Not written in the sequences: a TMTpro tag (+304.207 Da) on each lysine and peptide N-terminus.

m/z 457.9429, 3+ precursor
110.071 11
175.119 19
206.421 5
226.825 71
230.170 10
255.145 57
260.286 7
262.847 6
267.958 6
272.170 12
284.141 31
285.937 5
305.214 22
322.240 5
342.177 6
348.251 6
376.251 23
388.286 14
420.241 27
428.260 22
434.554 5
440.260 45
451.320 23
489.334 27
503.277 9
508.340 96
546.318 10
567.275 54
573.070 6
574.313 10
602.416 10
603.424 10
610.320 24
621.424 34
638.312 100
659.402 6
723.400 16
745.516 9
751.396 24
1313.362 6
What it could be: {"DM[Oxidation]ALLGK": 0.99}
Elemental formula: C48[13C]14H108N10[15N]4O17S | Monoisotopic mass: 1370.8089 Da | Explained intensity: 49% | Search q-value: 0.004 | Measured neutral mass: 1370.807 Da
Peak assignments: 305.214 (intact tag) | 420.241 (b1) | 451.320 (y1) | 503.277 (b2-CH4SO) | 508.340 (y2) | 567.275 (b2) | 574.313 (b3-CH4SO) | 610.320 (a3) | 621.424 (y3) | 638.312 (b3) | 723.400 (a4) | 751.396 (b4)

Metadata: The protease used was trypsin. Acquired on Orbitrap Fusion Lumos.